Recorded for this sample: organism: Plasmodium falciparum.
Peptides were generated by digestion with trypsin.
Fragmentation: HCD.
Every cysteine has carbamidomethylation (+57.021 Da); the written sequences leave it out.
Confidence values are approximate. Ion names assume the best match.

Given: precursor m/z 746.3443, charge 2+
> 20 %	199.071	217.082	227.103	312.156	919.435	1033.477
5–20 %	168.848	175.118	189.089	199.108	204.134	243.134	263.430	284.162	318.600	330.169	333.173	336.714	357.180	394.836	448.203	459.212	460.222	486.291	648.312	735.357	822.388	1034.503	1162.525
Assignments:
204.134 y2+ +GK
333.173 y3+ +E
448.203 y4+ +D
648.312 y6+ +SL
735.357 y7+ +S
822.388 y8+ +S
919.435 y9+ +P
460.222 y9++
1033.477 y10+ +N
1162.525 y11+ +E
217.082 b2+ +DT
330.169 b3+ +L
459.212 b4+ +E
199.071 b2-H2O+
312.156 b3-H2O+
189.089 a2+
243.134 internal-LE
357.180 internal-LEN
Top hit: DTLENPSSSLDEGK - secure, 99%
Modifications: none; Calculated mass: 1490.6736 Da; Precursor error: +0.3 ppm; Precursor neutral mass: 1490.674 Da; Stretches of unproven order: D1-T2, S9-L10, G13-K14